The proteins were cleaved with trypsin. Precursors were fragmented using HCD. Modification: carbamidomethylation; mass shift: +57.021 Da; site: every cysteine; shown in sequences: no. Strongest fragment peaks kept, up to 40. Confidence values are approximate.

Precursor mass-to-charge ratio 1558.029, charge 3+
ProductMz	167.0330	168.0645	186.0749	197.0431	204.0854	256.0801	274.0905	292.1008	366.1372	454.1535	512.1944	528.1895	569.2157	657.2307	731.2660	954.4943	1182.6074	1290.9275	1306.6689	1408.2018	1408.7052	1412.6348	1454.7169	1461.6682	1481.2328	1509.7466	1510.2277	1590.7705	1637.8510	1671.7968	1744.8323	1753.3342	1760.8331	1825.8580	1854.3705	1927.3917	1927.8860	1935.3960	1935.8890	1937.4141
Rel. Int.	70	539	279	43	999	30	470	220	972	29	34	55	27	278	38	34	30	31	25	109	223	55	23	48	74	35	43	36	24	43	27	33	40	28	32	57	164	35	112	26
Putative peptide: unknown
Precursor neutral mass: 4671.065 Da